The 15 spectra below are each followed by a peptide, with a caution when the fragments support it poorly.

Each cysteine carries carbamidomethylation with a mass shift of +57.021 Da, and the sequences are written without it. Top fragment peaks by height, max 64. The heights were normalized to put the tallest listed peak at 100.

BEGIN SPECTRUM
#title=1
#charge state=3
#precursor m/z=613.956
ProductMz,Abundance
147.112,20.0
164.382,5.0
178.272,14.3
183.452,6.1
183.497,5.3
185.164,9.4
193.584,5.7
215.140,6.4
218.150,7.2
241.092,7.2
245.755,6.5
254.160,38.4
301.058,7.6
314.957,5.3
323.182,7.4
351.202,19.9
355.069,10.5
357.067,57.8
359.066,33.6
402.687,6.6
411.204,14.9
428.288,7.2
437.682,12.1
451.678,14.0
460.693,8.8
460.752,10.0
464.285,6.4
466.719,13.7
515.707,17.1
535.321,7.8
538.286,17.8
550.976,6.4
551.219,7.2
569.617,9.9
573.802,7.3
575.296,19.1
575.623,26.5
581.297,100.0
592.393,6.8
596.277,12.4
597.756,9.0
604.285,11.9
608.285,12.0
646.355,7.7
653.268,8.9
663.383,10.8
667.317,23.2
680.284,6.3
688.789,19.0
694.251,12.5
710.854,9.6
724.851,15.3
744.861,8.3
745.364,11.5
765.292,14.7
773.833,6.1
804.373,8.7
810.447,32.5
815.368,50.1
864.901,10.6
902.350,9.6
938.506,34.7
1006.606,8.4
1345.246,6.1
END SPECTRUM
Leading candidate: RPS(ph)SGEAHQFQALGFK
Chance of being right: 75%
Also possible: RPSS(ph)GEAHQFQALGFK, 25%
Fragment assignments, taking the likeliest candidate: y1 at 147.11, b2 at 254.16, b3-H3PO4 at 323.18, y3 at 351.20, b8-H3PO4^2 at 402.69, b8^2 at 451.68, y4 at 464.29, b9-H3PO4^2 at 466.72, b9^2 at 515.71, y5 at 535.32, y9^2 at 538.29, y10^2 at 573.80, p-H3PO4^3 at 581.30, b6-H3PO4 at 596.28, b11-H3PO4^2 at 604.29, p-NH3^3 at 608.29, y6-NH3 at 646.36, b11^2 at 653.27, y6 at 663.38, b7-H3PO4 at 667.32, b12^2 at 688.79, b6 at 694.25, b14-H3PO4^2 at 724.85, y14-H3PO4^2 at 744.86, y14-H3PO4^2 13C at 745.36, b7 at 765.29, b8-H3PO4 at 804.37, y7 at 810.45, b8 at 902.35, y8 at 938.51

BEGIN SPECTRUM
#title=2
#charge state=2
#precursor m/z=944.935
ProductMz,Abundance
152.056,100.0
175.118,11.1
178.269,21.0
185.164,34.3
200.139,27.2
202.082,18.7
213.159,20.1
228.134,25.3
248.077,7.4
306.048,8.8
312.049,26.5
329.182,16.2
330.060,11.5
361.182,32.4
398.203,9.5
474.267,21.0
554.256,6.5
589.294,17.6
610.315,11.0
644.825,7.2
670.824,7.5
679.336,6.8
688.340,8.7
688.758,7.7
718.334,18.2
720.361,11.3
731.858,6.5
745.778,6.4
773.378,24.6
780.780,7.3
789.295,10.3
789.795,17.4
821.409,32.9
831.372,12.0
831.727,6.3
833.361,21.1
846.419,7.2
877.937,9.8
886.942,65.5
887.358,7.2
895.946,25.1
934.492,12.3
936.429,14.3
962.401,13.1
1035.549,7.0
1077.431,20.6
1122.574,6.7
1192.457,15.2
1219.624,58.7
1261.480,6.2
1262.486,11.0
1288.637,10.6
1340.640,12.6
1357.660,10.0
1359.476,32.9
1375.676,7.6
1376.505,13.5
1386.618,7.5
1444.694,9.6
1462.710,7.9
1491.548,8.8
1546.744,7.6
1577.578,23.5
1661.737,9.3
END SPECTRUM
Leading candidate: NITSSS(ph)PSTITNESSKR
Chance of being right: 99%
Cleavages seen: 10 of 16
Fragment assignments: y1 at 175.12, a2 at 200.14, b2 at 228.13, b3 at 329.18, b4-H2O at 398.20, y5-NH3 at 589.29, y11^2 at 610.32, y12-H3PO4^2 at 644.83, y13-H3PO4^2 at 688.34, y6 at 720.36, y14-H3PO4^2 at 731.86, y7 at 821.41, y15^2 at 831.37, p-H3PO4^2 at 895.95, y8 at 934.49, y9 at 1035.55, y10 at 1122.57, y11 at 1219.62, y12-H3PO4 at 1288.64, y13-H3PO4 at 1375.68, y12 at 1386.62, y14-H3PO4 at 1462.71, y15 at 1661.74

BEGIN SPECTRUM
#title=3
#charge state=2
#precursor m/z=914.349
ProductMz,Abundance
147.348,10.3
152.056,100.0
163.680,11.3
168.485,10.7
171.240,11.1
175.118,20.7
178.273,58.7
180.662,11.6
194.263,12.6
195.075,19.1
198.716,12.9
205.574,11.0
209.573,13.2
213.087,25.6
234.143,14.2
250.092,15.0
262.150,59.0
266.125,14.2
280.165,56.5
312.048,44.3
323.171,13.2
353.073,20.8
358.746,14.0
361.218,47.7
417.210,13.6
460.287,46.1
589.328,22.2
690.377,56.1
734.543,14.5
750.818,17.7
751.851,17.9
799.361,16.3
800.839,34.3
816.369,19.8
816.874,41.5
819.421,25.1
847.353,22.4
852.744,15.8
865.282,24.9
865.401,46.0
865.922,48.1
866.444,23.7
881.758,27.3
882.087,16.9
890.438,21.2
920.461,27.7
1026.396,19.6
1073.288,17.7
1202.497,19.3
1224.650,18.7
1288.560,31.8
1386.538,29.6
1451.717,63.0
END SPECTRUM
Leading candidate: (ac)-STLS(ph)DS(ph)DTETEVVSR
Chance of being right: 80%
Also possible: (ac)-ST(ph)LSDS(ph)DTETEVVSR, 10%; (ac)-S(ph)TLSDS(ph)DTETEVVSR, 5%
Fragment assignments, taking the likeliest candidate: y1 at 175.12, b2-H2O at 213.09, y2 at 262.15, y3 at 361.22, y4 at 460.29, y5 at 589.33, y6 at 690.38, y14-H3PO4^2 at 800.84, y7 at 819.42, y8 at 920.46, y10 at 1202.50, y12-H3PO4 at 1386.54

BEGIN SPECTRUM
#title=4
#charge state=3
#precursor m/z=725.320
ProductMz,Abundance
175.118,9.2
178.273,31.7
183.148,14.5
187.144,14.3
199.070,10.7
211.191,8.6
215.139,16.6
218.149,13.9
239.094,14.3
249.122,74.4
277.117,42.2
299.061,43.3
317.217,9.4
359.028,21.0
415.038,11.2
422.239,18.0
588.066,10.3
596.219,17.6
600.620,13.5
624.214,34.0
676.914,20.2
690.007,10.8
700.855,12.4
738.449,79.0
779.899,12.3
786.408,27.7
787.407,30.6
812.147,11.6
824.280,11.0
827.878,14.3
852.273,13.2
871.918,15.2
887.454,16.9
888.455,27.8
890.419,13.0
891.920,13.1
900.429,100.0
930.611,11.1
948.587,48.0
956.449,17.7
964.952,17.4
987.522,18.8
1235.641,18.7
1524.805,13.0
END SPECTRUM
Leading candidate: no peptide assigned

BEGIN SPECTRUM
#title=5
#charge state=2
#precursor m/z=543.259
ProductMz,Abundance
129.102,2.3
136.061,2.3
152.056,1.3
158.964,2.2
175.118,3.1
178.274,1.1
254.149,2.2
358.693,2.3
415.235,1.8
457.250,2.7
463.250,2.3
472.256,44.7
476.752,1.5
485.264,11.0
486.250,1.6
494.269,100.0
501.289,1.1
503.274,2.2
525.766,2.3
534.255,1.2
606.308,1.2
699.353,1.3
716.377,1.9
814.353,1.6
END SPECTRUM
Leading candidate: ASISQTS(ph)RR
Chance of being right: 55%
Also possible: ASISQT(ph)SRR, 35%; ASIS(ph)QTSRR, 5%
Fragment assignments, taking the likeliest candidate: y1 at 175.12, b3-H2O at 254.15, y6-H3PO4^2 at 358.69, y7-H3PO4^2 at 415.24, p-H3PO4^2 at 494.27, y4-H3PO4 at 501.29, p-H2O^2 at 534.26, y6-H3PO4 at 716.38, y6 at 814.35

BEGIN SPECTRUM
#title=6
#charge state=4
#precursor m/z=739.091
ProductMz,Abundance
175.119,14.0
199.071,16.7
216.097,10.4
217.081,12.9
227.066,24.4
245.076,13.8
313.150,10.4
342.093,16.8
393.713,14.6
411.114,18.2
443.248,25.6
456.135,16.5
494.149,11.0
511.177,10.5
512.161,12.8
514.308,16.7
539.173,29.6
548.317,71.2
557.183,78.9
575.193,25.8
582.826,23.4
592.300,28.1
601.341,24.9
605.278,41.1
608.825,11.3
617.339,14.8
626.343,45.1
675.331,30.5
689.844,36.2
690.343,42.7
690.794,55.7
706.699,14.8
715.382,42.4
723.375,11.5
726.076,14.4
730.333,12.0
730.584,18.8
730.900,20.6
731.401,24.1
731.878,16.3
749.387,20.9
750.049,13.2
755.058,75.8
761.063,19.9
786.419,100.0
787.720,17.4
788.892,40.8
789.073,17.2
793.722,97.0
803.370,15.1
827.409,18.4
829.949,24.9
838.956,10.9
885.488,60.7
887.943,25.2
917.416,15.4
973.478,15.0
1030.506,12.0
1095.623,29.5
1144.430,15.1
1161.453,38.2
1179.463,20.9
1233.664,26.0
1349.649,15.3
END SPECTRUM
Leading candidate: EDDNTPAGHAGNPTNISS(ph)PIVANSPNKR
Chance of being right: 95%
Cleavages seen: 15 of 27
Fragment assignments: y1 at 175.12, internal NT at 216.10, a2 at 217.08, b2-H2O at 227.07, b2 at 245.08, internal NTP at 313.15, b3-H2O at 342.09, y7^2 at 393.71, y8^2 at 443.25, b4-H2O at 456.14, y4 at 514.31, y10^2 at 548.32, b5-H2O at 557.18, b5 at 575.19, y11-H3PO4^2 at 582.83, y16^3 at 592.30, y5 at 601.34, y12-H3PO4^2 at 626.34, y12^2 at 675.33, y6 at 715.38, y13^2 at 731.88, y7 at 786.42, y14^2 at 788.89, y23^3 at 793.72, y24^3 at 827.41, y16-H3PO4^2 at 838.96, y8 at 885.49, y16^2 at 887.94, y18^2 at 973.48, y10 at 1095.62, b12-H2O at 1161.45, b12 at 1179.46, y12 at 1349.65

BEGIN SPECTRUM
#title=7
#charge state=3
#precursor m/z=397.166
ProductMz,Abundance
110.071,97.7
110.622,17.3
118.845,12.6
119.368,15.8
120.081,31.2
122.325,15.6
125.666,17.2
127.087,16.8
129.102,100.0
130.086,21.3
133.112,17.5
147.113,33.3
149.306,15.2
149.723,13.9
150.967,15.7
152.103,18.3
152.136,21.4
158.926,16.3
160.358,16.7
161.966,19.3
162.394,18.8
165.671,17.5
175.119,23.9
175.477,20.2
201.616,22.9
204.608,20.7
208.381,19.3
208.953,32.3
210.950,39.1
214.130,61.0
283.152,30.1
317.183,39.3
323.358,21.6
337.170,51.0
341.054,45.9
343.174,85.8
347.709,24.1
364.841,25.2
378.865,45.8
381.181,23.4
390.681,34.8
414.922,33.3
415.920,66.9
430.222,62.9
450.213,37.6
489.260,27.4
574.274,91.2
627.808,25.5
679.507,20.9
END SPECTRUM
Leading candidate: RGS(ph)FSGHSM(ox)K
Chance of being right: 60%
Also possible: RGSFS(ph)GHSM(ox)K, 40%
Fragment assignments, taking the likeliest candidate: immonium H at 110.07, immonium F at 120.08, y1-H2O at 129.10, y1-NH3 at 130.09, y1 at 147.11, b2 at 214.13, b3-H3PO4 at 283.15, y3-CH4SO at 317.18, y3 at 381.18, b4-H3PO4 at 430.22, b6-H3PO4 at 574.27

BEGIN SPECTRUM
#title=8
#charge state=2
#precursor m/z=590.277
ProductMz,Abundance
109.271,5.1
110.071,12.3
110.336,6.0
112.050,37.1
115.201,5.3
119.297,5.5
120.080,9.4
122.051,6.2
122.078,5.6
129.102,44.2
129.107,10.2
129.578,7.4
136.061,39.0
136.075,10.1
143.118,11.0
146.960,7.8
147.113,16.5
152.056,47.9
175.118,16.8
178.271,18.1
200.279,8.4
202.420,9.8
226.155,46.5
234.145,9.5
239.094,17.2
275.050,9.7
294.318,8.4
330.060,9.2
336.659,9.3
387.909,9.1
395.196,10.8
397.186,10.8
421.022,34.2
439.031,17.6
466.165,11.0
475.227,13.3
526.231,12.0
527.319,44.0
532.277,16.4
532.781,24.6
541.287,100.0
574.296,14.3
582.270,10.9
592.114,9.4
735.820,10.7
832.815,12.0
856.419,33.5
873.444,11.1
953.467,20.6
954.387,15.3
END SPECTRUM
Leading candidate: no confident match

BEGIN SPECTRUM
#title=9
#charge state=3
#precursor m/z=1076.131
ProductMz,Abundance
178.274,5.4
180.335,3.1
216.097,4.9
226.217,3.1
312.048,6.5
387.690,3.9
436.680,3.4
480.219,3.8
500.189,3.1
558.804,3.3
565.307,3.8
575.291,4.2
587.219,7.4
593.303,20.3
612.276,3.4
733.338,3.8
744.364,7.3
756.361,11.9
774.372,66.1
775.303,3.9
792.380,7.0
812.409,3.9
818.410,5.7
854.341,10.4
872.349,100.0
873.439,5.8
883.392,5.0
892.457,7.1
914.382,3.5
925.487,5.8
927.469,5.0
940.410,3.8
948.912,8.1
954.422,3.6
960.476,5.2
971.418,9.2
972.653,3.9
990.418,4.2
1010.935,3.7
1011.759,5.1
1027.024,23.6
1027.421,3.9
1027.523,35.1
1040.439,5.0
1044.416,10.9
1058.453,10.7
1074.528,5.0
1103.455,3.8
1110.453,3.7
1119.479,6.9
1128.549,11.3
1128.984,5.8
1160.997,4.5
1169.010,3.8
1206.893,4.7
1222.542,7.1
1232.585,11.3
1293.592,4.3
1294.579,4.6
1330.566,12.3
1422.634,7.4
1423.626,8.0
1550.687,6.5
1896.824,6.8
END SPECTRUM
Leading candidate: TGSPHLPQGTMDAEQTNMGTNSVPTSSASS(ph)R
Chance of being right: 50%
Also possible: TGSPHLPQGTMDAEQTNMGTNSVPTSSAS(ph)SR, 40%; TGSPHLPQGTMDAEQTNMGTNSVPTSS(ph)ASSR, 5%
Fragment assignments, taking the likeliest candidate: internal TN at 216.10, y8-H3PO4^2 at 387.69, y8^2 at 436.68, b5 at 480.22, y4 at 500.19, a6 at 565.31, b6-H2O at 575.29, y5 at 587.22, b6 at 593.30, y8-H3PO4 at 774.37, y7 at 775.30, b8 at 818.41, y8-H2O at 854.34, y8 at 872.35, y9-H3PO4 at 873.44, b17^2 at 883.39, b18-NH3^2 at 940.41, b18^2 at 948.91, y10-H3PO4 at 960.48, y9 at 971.42, y10-H2O at 1040.44, y10 at 1058.45, y11-H3PO4 at 1074.53, b22-H2O^2 at 1119.48, b23-H2O^2 at 1169.01, b12 at 1222.54, y13-H3PO4 at 1232.59, b13 at 1293.59, b13 13C at 1294.58, y13 at 1330.57, b14 at 1422.63, b14 13C at 1423.63, b15 at 1550.69, b18 at 1896.82

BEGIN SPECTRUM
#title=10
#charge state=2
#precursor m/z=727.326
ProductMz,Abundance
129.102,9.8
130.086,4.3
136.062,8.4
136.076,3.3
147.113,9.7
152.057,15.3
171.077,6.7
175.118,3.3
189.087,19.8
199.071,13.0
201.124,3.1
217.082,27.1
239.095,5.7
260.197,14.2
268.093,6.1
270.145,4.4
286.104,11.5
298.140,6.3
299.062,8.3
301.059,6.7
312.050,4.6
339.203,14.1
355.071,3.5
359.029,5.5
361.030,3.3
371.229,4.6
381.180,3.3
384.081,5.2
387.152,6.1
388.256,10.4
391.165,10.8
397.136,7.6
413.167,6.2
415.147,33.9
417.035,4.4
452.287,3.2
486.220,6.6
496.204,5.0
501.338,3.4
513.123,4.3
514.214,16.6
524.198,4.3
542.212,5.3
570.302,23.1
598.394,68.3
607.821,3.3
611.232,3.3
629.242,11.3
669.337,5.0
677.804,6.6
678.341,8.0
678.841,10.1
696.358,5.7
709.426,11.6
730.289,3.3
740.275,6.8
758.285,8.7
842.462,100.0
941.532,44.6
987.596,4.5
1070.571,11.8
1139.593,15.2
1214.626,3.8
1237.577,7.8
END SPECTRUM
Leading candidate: SES(ph)EVDEPLQLK
Chance of being right: 99%
Cleavages seen: 9 of 11
Fragment assignments: y1-H2O at 129.10, y1-NH3 at 130.09, y1 at 147.11, a2 at 189.09, b2-H2O at 199.07, b2 at 217.08, y2 at 260.20, b3-H3PO4 at 286.10, internal PLQ at 339.20, y3-NH3 at 371.23, b3 at 384.08, y3 at 388.26, b4-H3PO4 at 415.15, internal PLQL at 452.29, y4 at 501.34, b4 at 513.12, b5-H3PO4 at 514.21, y10-H3PO4^2 at 570.30, y5 at 598.39, b6-H3PO4 at 629.24, p-H3PO4^2 at 678.34, p-H3PO4^2 13C at 678.84, y6-H2O at 709.43, b7-H3PO4 at 758.29, y7 at 842.46, y8 at 941.53, y9 at 1070.57, y10-H3PO4 at 1139.59, y10 at 1237.58

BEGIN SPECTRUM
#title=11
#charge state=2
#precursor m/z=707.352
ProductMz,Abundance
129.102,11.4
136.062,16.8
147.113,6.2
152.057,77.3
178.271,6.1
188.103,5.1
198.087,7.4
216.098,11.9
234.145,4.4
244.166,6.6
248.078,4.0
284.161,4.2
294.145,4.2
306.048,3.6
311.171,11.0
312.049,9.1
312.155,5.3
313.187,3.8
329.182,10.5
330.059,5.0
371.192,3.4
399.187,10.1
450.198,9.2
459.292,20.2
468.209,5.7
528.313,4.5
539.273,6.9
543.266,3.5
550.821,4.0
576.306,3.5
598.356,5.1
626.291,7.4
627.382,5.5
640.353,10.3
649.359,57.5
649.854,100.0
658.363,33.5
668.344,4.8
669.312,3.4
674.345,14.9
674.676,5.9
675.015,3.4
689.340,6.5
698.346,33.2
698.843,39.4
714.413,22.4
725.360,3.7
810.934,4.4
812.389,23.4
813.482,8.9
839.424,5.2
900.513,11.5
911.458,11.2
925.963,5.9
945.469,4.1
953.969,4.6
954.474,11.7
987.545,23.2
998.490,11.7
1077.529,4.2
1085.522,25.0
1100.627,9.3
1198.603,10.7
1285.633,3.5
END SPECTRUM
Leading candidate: QSISSVSVS(ph)PSKK
Chance of being right: 95%
Cleavages seen: 10 of 12
Fragment assignments: y1-H2O at 129.10, y1 at 147.11, a2 at 188.10, b2-H2O at 198.09, b2 at 216.10, b3-H2O at 311.17, b3-NH3 at 312.16, internal PSK at 313.19, b3 at 329.18, b4-NH3 at 399.19, y4 at 459.29, y5-H3PO4 at 528.31, y10^2 at 543.27, y11-H3PO4^2 at 550.82, y5 at 626.29, y6-H3PO4 at 627.38, p-H3PO4^2 at 658.36, b7 at 689.34, p-H2O^2 at 698.35, p-NH3^2 at 698.84, y7-H3PO4 at 714.41, y6 at 725.36, y7 at 812.39, y8-H3PO4 at 813.48, y9-H3PO4 at 900.51, y8 at 911.46, y10-H3PO4 at 987.55, y9 at 998.49, y10 at 1085.52, y11-H3PO4 at 1100.63, y11 at 1198.60, y12 at 1285.63

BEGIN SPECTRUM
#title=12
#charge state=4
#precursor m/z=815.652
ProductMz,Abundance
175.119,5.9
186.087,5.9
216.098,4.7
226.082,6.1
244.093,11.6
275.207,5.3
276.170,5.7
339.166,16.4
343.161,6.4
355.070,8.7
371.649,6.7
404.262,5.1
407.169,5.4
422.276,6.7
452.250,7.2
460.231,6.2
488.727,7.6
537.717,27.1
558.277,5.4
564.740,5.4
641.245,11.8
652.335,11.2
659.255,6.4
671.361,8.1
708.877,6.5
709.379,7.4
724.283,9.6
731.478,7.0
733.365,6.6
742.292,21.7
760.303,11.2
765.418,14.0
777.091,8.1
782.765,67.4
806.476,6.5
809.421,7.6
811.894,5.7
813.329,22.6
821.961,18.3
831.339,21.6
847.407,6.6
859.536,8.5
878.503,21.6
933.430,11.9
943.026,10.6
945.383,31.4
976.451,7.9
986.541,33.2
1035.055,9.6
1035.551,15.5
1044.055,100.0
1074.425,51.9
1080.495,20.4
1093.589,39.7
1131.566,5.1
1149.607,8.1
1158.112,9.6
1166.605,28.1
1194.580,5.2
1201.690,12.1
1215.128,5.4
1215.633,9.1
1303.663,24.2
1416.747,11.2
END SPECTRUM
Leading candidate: RSS(ph)FTTANEVDSEILLLHGSSESSPIFKK
Chance of being right: 50%
Also possible: RS(ph)SFTTANEVDSEILLLHGSSESSPIFKK, 45%
Fragment assignments, taking the likeliest candidate: internal AN at 186.09, internal NE-CO at 216.10, internal NE-H2O at 226.08, internal NE at 244.09, y2 at 275.21, internal FK at 276.17, internal NEV at 343.16, b6-H2O^2 at 371.65, y3-H2O at 404.26, b7-H2O^2 at 407.17, y3 at 422.28, b4-H3PO4 at 460.23, b9-H3PO4^2 at 488.73, b9^2 at 537.72, b5-H2O at 641.25, y12^2 at 652.34, b5 at 659.26, y13^2 at 708.88, y13^2 13C at 709.38, b7-H3PO4 at 733.37, b6-H2O at 742.29, b6 at 760.30, y14^2 at 765.42, y7 at 806.48, b7-H2O at 813.33, y15^2 at 821.96, b7 at 831.34, b8-H3PO4 at 847.41, y16^2 at 878.50, y17^2 at 943.03, b8 at 945.38, b9-H3PO4 at 976.45, y18^2 at 986.54, y19-H2O^2 at 1035.06, y19-NH3^2 at 1035.55, y19^2 at 1044.06, b9 at 1074.43, y20^2 at 1093.59, y21^2 at 1158.11, y11 at 1166.61, y22^2 at 1215.13, y22^2 13C at 1215.63, y12 at 1303.66, y13 at 1416.75

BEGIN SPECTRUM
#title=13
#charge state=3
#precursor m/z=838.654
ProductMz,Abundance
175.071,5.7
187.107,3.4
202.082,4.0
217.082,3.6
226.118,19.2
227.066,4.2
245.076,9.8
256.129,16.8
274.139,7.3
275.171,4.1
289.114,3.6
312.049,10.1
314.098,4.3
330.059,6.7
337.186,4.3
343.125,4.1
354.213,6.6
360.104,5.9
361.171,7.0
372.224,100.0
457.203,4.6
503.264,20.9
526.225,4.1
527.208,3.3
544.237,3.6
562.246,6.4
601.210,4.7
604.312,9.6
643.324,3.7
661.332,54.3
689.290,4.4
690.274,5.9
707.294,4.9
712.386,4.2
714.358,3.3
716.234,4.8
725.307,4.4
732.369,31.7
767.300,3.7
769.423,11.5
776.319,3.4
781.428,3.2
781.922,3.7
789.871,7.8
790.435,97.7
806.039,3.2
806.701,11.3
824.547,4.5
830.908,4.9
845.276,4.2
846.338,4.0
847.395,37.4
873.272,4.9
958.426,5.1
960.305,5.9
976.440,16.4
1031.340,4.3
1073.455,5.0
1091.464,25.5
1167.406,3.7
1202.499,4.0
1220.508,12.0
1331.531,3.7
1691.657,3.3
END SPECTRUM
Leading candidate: SSVSNSYSAS(ph)DEEDEDAGTMPQK
Chance of being right: 75%
Also possible: SSVSNSYS(ph)ASDEEDEDAGTMPQK, 20%
Fragment assignments, taking the likeliest candidate: b2 at 175.07, internal SV at 187.11, internal SN at 202.08, internal DE-CO at 217.08, internal PQ at 226.12, internal DE-H2O at 227.07, internal DE at 245.08, b3-H2O at 256.13, b3 at 274.14, y2 at 275.17, internal SNS at 289.11, y3-H2O at 354.21, internal DED at 360.10, b4 at 361.17, y3 at 372.22, b5-H2O at 457.20, y4 at 503.26, b6-H2O at 544.24, b6 at 562.25, y5 at 604.31, y6-H2O at 643.32, y6 at 661.33, b7-H2O at 707.29, y7-H2O at 714.36, b7 at 725.31, y7 at 732.37, y14-H3PO4^2 at 767.30, y16-H3PO4^2 at 846.34, y8 at 847.40, y9-H2O at 958.43, y9 at 976.44, y10-H2O at 1073.46, y10 at 1091.46, y11-H2O at 1202.50, y11 at 1220.51, y12-H2O at 1331.53, y16-H3PO4 at 1691.66

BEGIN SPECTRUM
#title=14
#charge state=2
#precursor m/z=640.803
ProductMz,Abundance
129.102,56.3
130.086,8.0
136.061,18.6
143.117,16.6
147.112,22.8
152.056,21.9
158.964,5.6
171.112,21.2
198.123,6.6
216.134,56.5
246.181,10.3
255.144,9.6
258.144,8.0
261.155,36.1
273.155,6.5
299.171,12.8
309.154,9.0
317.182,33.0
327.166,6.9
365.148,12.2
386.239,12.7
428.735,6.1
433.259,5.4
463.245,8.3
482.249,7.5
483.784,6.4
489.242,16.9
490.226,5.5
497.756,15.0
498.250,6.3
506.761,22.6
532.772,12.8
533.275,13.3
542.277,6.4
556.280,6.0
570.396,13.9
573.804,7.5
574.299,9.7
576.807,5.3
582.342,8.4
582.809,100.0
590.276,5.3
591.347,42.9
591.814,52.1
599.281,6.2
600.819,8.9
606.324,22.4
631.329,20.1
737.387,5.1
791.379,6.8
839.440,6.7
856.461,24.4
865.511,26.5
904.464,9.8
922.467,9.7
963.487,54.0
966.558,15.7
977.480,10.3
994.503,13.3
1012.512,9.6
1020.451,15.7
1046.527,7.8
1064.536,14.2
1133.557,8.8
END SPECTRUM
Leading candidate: VASS(ph)PLRNDNK
Chance of being right: 98%
Cleavages seen: 6 of 10
Fragment assignments: y1-H2O at 129.10, y1-NH3 at 130.09, a2 at 143.12, y1 at 147.11, b2 at 171.11, b3 at 258.14, y2 at 261.16, b4-H3PO4 at 327.17, y7^2 at 428.74, y8-H3PO4^2 at 463.25, y4 at 490.23, y9-H3PO4^2 at 506.76, y10-H3PO4^2 at 542.28, p-H3PO4^2 at 591.81, b7 at 791.38, y7-NH3 at 839.44, y7 at 856.46, b9-H3PO4 at 922.47, y9-H3PO4 at 1012.51, b9 at 1020.45

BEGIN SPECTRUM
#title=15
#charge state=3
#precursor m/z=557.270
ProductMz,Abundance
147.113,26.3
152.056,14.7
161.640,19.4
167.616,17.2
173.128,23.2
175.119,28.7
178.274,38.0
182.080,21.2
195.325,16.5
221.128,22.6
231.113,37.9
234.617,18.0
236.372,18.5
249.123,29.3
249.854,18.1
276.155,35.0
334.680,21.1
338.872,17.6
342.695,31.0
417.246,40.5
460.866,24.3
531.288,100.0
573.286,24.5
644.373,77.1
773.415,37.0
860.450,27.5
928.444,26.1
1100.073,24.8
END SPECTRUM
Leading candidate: KTHYS(ph)LSELNLER
Chance of being right: 60%
Also possible: KT(ph)HYSLSELNLER, 35%
Fragment assignments, taking the likeliest candidate: y1 at 175.12, y3 at 417.25, y4 at 531.29, y5 at 644.37, y6 at 773.42, y7 at 860.45, b8-H3PO4 at 928.44

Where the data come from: Species in the dataset: Saccharomyces cerevisiae and Homo sapiens. MS/MS acquired on Orbitrap Fusion Lumos.